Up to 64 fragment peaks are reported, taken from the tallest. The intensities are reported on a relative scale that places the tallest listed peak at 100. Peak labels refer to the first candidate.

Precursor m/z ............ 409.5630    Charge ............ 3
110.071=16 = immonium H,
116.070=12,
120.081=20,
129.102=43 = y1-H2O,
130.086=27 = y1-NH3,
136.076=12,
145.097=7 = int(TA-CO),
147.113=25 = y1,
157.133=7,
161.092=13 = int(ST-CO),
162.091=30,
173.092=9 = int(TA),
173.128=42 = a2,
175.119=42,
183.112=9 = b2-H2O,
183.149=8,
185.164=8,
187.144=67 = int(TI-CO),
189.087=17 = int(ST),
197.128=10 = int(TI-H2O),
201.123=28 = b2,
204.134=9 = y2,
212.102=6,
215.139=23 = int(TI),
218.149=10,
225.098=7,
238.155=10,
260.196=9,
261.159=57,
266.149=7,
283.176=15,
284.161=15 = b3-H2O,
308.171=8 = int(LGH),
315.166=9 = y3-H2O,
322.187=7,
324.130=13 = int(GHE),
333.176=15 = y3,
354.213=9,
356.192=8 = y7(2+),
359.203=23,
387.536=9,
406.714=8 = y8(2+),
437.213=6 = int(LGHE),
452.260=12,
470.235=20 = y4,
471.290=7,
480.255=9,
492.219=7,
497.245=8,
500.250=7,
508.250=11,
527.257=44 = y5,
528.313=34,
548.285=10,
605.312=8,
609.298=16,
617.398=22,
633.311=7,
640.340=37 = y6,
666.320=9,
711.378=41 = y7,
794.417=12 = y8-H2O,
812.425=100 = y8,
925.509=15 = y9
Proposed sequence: ISTITALGHEGK
Est. probability: 0.99
Modified residues: none | Chemical formula: C53H91N15O18 | Intensity explained: 59% | Bonds covered: 10 of 11 | Taxon: Homo sapiens

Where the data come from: Species sampled: Homo sapiens. Conditions of this sample: clinical group: histologically normal; time: adult; material: ovary; extract: SDS-PAGE gel protein fractionation; method: gel fractionation, LTQ Orbitrap Elite; fraction: 05. Digested with trypsin. Dissociation method: HCD.